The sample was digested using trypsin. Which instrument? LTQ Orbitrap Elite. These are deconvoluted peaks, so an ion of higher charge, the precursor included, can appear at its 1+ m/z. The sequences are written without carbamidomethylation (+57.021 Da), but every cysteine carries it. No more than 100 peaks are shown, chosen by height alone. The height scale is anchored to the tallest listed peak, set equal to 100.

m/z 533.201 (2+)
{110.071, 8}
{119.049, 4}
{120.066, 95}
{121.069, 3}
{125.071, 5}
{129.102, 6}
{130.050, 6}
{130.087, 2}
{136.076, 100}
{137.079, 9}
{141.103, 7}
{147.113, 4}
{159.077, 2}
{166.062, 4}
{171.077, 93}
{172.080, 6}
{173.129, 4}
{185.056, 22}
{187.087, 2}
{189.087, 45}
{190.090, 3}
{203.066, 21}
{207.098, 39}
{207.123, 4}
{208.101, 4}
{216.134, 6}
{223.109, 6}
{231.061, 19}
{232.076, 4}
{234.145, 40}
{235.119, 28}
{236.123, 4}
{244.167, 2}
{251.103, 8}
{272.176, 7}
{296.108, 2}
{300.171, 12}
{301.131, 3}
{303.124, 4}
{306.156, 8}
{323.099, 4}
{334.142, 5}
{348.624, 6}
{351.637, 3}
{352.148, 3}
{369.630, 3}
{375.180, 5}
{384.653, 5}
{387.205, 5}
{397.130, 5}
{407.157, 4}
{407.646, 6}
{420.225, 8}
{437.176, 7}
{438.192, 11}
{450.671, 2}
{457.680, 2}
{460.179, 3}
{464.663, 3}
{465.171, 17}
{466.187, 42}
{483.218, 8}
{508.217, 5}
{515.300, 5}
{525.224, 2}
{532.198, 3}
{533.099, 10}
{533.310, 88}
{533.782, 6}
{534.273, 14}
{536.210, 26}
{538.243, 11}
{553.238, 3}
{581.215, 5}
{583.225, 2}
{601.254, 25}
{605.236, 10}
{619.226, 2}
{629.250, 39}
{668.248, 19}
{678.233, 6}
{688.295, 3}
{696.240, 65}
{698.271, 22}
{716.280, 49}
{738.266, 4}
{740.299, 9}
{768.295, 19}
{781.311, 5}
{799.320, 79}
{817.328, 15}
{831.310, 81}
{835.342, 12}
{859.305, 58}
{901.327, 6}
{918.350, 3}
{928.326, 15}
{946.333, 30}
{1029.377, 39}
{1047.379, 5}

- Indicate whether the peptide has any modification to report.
  No.

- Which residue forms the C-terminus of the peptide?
  Threonine (T).

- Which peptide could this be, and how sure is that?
  DDPHACYST, 0.99

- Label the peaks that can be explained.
  immonium Y (136.076) | y1 (120.066) | a7 (831.310) | b6 (696.240) | b7 (859.305) | internal PHACYS (716.280) | y2-H2O (189.087) | internal PHAC (466.187) | internal PHACY (629.250) | y2 (207.098) | b8 (946.333) | b5 (536.210) | a2 (203.066) | a6 (668.248) | b2 (231.061) | b4 (465.171) | y7-H2O (817.328) | b8-H2O (928.326) | y7 (835.342) | immonium Y 13C (137.079) | immonium H (110.071) | internal PHA (306.156) | a4 (437.176) | b6-H2O (678.233) | b6++ (348.624) | a5 (508.217) | y2 13C (208.101) | y3-H2O (352.148) | internal HACY (532.198) | y2-H2O 13C (190.090) | y1 13C (121.069) | b8-H2O++ (464.663)

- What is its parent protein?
  Albumin (ALB, P02769, Bos taurus), residues 387 to 395.